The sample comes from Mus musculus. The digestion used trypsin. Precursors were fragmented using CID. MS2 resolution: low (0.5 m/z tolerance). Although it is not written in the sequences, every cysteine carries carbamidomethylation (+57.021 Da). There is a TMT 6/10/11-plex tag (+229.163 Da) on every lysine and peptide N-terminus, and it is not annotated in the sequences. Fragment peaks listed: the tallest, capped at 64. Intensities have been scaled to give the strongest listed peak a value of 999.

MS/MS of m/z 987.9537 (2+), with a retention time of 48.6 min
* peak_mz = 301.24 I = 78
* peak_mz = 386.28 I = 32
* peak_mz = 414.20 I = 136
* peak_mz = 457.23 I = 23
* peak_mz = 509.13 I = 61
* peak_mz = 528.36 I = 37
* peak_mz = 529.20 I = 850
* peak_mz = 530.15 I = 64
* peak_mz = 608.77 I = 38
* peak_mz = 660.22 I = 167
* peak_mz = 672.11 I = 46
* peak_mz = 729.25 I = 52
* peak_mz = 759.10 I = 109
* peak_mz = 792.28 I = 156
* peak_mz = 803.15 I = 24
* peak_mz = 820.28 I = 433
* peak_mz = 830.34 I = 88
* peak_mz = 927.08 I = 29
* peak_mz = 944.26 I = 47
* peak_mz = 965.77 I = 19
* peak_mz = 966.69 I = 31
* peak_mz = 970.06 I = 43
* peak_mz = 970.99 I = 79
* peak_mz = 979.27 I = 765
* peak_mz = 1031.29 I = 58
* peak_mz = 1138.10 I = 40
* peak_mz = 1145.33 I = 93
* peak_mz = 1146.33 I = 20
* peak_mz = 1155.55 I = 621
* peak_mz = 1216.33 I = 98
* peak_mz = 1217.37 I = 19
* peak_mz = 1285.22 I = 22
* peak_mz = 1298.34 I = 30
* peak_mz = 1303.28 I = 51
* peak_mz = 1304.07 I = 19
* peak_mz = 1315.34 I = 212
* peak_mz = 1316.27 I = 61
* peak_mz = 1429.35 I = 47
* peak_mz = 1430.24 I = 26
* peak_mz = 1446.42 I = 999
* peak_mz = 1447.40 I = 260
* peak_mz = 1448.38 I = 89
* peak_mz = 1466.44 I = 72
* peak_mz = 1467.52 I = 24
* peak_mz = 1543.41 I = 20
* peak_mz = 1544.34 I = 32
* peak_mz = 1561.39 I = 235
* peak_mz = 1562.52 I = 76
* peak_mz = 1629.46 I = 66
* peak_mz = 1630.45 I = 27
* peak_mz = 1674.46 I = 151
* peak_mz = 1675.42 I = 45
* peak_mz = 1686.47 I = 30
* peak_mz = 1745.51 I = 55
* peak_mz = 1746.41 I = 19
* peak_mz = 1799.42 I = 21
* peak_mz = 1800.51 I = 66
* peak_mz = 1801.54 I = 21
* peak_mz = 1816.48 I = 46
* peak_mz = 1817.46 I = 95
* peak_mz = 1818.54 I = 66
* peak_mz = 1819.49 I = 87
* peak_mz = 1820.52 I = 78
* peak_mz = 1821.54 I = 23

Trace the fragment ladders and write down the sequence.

The precursor, m/z 987.9537 with charge state 2+, has neutral mass 1973.893 Da.

y ions: C-terminus first, starting mass water plus a proton (19.018):
y 509.13: +490.11 = a stretch that the mass alone does not identify
y 672.11: +162.98 = Y
y 759.10: +86.99 = S
y 830.34: +71.24 = A
y 944.26: +113.92 = N
y 1155.55: +211.29 = a gap that fits N + P (order open)
y 1315.34: +159.79 = C(+57.02)
y 1446.42: +131.08 = M
y 1561.39: +114.97 = D
y 1674.46: +113.07 = L/I
Remaining mass between the last y ion and MH+: 300.44 = A with the terminal +229.16

We read the b series from the N-terminus, starting from a proton (1.007):
b1 301.24: +300.23 = A with the terminal +229.16
b2 414.20: +112.96 = L/I
b3 529.20: +115.00 = D
b4 660.22: +131.02 = M
b5 820.28: +160.06 = C(+57.02)
b7 1031.29: +211.01 = a gap that fits N + P (order open)
b8 1145.33: +114.04 = N
b9 1216.33: +71.00 = A
b10 1303.28: +86.95 = S
b11 1466.44: +163.16 = Y
b12 1629.46: +163.02 = Y
b13 1686.47: +57.01 = G
b14 1800.51: +114.04 = N
Whole peptide (MH+, less water) minus the last b ion: 156.38 = R

Putting the steps together: ALDMC(211.01 Da)NASYYGNR. This is not a full sequence. Mass does not tell L from I, so L stands for either.

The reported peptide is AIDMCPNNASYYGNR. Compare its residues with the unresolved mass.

- PN: calculated 211.096, observed 211.01
Peptide mass: 1973.893 Da (calculated).

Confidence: firm
Explained peaks: y12 at 1446.42, b3 at 529.20, p-H2O++ at 979.27, y10 at 1155.55, b5 at 820.28, y12 iso1 at 1447.40, y13 at 1561.39, y11 at 1315.34, b4 at 660.22, a5 at 792.28, y14 at 1674.46, b2 at 414.20, y6 at 759.10, b9 at 1216.33, b8 at 1145.33, y7 at 830.34, b1 at 301.24, y13 iso1 at 1562.52, b11 at 1466.44, b12 at 1629.46, b14 at 1800.51, b3 iso1 at 530.15, y4 at 509.13, y11 iso1 at 1316.27, b7 at 1031.29, b10 at 1303.28, y12-NH3 at 1429.35, y8 at 944.26, y5 at 672.11, y14 iso1 at 1675.42, y13-NH3 at 1544.34, a2 at 386.28, y11-NH3 at 1298.34, b13 at 1686.47, y8-NH3 at 927.08, b12 iso1 at 1630.45, y12-NH3 iso1 at 1430.24, b11 iso1 at 1467.52, b14 iso1 at 1801.54, y13-H2O at 1543.41, b8 iso1 at 1146.33, b9 iso1 at 1217.37